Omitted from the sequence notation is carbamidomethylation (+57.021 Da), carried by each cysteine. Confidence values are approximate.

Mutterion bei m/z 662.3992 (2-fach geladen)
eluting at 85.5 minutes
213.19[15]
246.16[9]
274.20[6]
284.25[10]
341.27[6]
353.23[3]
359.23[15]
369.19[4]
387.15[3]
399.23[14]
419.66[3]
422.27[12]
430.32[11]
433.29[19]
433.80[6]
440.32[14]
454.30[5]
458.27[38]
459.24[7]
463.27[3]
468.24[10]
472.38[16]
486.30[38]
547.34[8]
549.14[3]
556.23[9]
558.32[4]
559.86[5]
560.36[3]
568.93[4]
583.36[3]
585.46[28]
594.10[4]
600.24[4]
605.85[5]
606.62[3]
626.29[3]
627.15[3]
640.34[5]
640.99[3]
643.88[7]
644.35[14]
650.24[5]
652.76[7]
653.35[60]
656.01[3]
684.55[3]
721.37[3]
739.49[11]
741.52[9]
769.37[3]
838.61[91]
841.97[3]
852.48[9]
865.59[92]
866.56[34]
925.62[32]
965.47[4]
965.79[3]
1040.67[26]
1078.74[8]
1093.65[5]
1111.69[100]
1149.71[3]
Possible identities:
#1 LVADSPGVILIAR (confidence 99%)
Mods: none | Elemental formula: C60H106N16O17 | Monoisotopic mass: 1322.7922 Da | Matched intensity: 66% | Bond coverage: 12 of 12 | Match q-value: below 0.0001 | Protein match: cGMP-dependent protein kinase (AB1Y20_022427, A0AB34JGA2) | Order not fixed by the main ion series: none
Fragment matches: 1111.69 -> y11 | 838.61 -> y8 | 653.35 -> precursor-H2O(2+) | 486.30 -> b5 | 458.27 -> a5 | 925.62 -> y9 | 585.46 -> y5 | 1040.67 -> y10 | 472.38 -> y4 | 213.19 -> b2 | 359.23 -> y3 | 399.23 -> b4 | 739.49 -> b8 | 284.25 -> b3 | 468.24 -> b5-H2O | 556.23 -> y11(2+) | 741.52 -> y7 | 852.48 -> b9 | 246.16 -> y2 | 547.34 -> y11-H2O(2+) | 1078.74 -> b11 | 341.27 -> y3-H2O | 640.34 -> b7 | 1093.65 -> y11-H2O | 605.85 -> y12(2+) | 965.47 -> b10 | 684.55 -> y6 | 721.37 -> b8-H2O | 1149.71 -> b12 | 583.36 -> b6

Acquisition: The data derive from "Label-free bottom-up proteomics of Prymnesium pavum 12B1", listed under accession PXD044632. Sample source (organism): Prymnesium parvum. Sample details: strain: 12B1; material: lyophilized cell pellet; extract: tryptic peptides (urea/SDS lysate). The protease here was trypsin. Spectra were recorded on Orbitrap Fusion using CID fragmentation. MS2 resolution: low (0.5 m/z tolerance).